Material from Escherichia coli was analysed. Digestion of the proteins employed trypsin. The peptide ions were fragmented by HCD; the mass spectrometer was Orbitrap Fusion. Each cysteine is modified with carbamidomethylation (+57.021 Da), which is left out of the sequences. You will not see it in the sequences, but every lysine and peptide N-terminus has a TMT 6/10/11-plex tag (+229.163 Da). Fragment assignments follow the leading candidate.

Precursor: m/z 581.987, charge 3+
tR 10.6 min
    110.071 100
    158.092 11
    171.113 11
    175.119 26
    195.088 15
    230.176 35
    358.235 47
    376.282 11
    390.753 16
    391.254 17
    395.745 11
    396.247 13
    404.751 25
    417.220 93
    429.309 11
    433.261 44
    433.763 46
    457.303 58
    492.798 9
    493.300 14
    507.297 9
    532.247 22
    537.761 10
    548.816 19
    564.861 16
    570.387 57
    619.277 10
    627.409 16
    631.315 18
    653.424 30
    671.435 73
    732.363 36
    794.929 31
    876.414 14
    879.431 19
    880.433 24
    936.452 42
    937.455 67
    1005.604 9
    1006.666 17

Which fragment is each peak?
* 175.119 = y1 +R
* 417.220 = y4 +GQG
* 532.247 = y5 +D
* 631.315 = y6 +V
* 732.363 = y7 +T
* 879.431 = y8 +F
* 936.452 = y9 +G
* 570.387 = b3 +QVL
* 671.435 = b4 +T
* 404.751 = b5^2+ +H
* 433.261 = b6^2+ +G
* 158.092 = y1-NH3
* 653.424 = b4-H2O
* 395.745 = b5-H2O^2+
* 195.088 = internal-HG
* 110.071 = imm H
* 433.763 = b6^2+ 13C

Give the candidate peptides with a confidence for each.
QVLTHGFTVDGQGR, very high, 99%

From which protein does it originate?
Isoleucine--tRNA ligase (ileS, Q8XA49), residues 588 to 601.

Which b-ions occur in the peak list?
b3, b4, b5 and b6.